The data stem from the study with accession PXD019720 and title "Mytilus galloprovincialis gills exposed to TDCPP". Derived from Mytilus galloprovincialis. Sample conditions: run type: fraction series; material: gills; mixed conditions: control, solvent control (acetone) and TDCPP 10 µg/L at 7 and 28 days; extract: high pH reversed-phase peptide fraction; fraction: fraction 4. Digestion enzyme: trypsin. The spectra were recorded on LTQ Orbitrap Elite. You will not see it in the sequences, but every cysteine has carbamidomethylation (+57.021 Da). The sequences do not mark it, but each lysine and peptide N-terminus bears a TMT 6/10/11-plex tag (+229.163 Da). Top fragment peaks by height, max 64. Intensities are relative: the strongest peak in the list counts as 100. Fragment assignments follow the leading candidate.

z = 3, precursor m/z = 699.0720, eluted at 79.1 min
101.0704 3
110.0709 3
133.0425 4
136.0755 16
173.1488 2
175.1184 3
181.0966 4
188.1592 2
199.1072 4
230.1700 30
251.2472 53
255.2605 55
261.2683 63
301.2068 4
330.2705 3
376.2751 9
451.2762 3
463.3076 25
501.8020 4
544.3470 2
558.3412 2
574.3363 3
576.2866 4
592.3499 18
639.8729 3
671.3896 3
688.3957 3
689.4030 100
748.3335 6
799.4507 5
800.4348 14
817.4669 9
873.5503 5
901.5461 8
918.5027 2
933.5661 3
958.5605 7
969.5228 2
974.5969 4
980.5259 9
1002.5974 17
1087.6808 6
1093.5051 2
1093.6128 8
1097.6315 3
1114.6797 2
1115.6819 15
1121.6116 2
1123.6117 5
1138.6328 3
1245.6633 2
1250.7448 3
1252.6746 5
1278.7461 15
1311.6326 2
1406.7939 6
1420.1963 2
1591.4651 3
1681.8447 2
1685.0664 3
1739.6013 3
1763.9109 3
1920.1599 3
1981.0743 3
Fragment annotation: [(101.0704, "Q immonium"), (136.0755, "Y immonium"), (230.1700, "tag ion"), (301.2068, "b1"), (376.2751, "y1"), (451.2762, "b4 2+"), (463.3076, "y2"), (501.8020, "b5 2+"), (558.3412, "b6 2+"), (574.3363, "y3-H2O"), (592.3499, "y3"), (639.8729, "b7 2+"), (671.3896, "y4-H2O"), (689.4030, "y4"), (799.4507, "y5-H2O"), (800.4348, "y5-NH3"), (817.4669, "y5"), (873.5503, "a4"), (901.5461, "b4"), (974.5969, "a5"), (980.5259, "y6"), (1002.5974, "b5"), (1087.6808, "a6"), (1093.6128, "y7"), (1115.6819, "b6"), (1250.7448, "a7"), (1278.7461, "b7"), (1406.7939, "b8")]
Proposed sequence: AKNETLYQPESK (very high, 99%)
Mods: only the fixed ones | Calculated mass: 2094.1930 Da | Bonds covered: 9 of 11 | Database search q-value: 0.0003 | Taxon: Mytilus galloprovincialis | Neutral mass: 2094.194 Da